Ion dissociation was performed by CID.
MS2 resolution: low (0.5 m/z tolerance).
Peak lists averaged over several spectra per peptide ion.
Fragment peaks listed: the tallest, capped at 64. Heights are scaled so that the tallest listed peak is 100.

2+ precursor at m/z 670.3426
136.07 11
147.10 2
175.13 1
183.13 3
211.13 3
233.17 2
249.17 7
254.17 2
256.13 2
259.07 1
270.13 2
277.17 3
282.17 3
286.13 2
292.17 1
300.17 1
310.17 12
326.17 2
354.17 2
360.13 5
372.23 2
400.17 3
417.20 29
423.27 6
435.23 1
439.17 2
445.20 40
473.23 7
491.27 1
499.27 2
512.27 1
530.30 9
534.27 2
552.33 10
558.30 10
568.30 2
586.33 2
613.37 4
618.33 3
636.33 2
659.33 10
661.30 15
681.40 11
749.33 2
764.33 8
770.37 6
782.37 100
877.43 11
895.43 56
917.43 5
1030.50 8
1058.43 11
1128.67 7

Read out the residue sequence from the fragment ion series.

The precursor ion (m/z 670.3426, charge 2+) has a neutral mass of 1338.671 Da.

Start at 19.018 (water plus a proton) and follow the y series from the C-terminus:
y1 147.10: +128.08 = K/Q
y2 310.17: +163.07 = Y
y3 423.27: +113.10 = L/I
y4 552.33: +129.06 = E
y5 681.40: +129.07 = E
y6 782.37: +100.97 = T
y7 895.43: +113.06 = L/I
y8 1058.43: +163.00 = Y
From the end of the y ladder to the whole peptide (MH+): 281.25 = a gap that this step does not resolve

Series: b; read from: N-terminus; start: a proton (1.007):
b? 282.17: +281.16 = a gap that this step does not resolve
b? 445.20: +163.03 = Y
b? 558.30: +113.10 = L/I
b? 659.33: +101.03 = T
b? 917.43: +258.10 = a mass that would fit E + E
b? 1030.50: +113.07 = L/I
Last b -> MH+ - H2O (whole peptide): 291.17 = perhaps K/Q + Y (order unknown)

That gives {281.16}YLTEELY(K/Q); these steps do not settle the rest. L is written for L/I.

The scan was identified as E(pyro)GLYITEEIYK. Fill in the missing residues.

E(pyro)GL accounts for the 281.16 gap (calc. 281.138).
Peptide mass: 1338.671 Da (calculated).

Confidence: almost certain
Annotated peaks:
- 782.37: y6
- 895.43: y7
- 445.20: b4
- 417.20: a4
- 661.30: precursor-H2O++
- 310.17: y2
- 681.40: y5
- 136.07: imm Y
- 877.43: y7-H2O
- 1058.43: y8
- 552.33: y4
- 659.33: b6
- 558.30: b5
- 1030.50: b9
- 764.33: y6-H2O
- 770.37: b7-H2O
- 423.27: y3
- 917.43: b8
- 282.17: b3
- 586.33: y9++
- 147.10: y1
- 254.17: a3
- 292.17: y2-H2O